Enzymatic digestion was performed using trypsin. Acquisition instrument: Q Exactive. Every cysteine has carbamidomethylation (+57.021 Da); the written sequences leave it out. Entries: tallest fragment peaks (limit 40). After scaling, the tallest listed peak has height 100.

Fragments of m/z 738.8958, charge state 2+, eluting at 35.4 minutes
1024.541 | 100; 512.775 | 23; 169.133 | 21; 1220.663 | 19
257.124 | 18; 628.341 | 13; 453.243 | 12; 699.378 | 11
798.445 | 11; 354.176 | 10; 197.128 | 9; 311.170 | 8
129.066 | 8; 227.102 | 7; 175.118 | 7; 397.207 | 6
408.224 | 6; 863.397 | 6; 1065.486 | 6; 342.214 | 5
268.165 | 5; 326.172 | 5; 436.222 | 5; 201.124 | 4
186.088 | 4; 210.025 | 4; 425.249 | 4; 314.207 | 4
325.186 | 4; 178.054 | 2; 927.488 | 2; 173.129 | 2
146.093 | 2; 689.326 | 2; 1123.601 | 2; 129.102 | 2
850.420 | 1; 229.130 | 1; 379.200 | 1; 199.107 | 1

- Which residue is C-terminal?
  Arginine, written R.

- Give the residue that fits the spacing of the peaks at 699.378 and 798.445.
  Gap: 99.067 | Match: valine (V) | Residue mass: 99.068

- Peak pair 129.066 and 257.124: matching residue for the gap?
  The separation is 128.058, consistent with glutamine (Q) at residue mass 128.059.

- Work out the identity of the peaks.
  {"y1": 175.118, "y6": 628.341, "y7": 699.378, "y8": 798.445, "y9": 927.488, "y10": 1024.541, "y10^2+": 512.775, "y11": 1123.601, "y12": 1220.663, "b2": 129.066, "b3": 257.124, "b4": 354.176, "b5": 453.243, "b5-NH3": 436.222, "a3": 229.130, "a5": 425.249, "internal-PV-CO": 169.133, "internal-GQ": 186.088, "internal-PV": 197.128, "internal-PE-CO": 199.107, "internal-PE": 227.102, "internal-VAP": 268.165, "internal-QPV": 325.186, "internal-VPE": 326.172, "internal-PEVA": 397.207}

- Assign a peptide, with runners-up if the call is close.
  AGQPVPEVAPAVADR
Probability: 99%

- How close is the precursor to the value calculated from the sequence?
  The error is +2.6 ppm relative to the theoretical m/z of 738.8939.

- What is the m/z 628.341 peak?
  The ion y6 gives the peak at m/z 628.341; it corresponds to the last 6 residues (PAVADR), charge 1+.